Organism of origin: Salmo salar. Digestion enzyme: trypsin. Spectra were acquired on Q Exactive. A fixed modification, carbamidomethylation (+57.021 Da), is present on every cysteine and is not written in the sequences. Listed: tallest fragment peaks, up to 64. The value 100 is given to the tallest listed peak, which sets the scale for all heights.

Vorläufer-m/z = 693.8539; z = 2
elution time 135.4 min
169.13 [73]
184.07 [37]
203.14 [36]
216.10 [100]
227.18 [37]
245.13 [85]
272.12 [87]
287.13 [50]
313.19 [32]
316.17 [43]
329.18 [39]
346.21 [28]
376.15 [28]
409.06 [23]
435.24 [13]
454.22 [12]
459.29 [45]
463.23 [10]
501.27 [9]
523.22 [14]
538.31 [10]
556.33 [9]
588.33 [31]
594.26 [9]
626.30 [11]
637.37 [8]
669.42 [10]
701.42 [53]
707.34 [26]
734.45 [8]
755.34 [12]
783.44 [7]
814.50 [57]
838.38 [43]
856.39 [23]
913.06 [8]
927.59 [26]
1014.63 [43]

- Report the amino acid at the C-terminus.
  L/I, leucine or isoleucine.

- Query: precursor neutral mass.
  By the relation M = (m/z − 1.00728) × 2, M is 1385.693 Da.

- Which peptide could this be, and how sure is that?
  LMAFYETISQAI
Probability correct: 99%

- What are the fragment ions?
  y2 +AI (203.14), b2 +LM (245.13), b3 +A (316.17), b4 +F (463.23), b5 +Y (626.30), b6 +E (755.34), b7 +T (856.39), y3-H2O (313.19), b7-H2O (838.38), a4 (435.24), int(SQA) (287.13), int(ISQ) (329.18)

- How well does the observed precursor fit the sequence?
  With a calculated m/z of 693.8523, the error comes to +2.3 ppm.

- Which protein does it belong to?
  Apolipoprotein A-I (APOA1, B5XBH3), residues 249 to 260.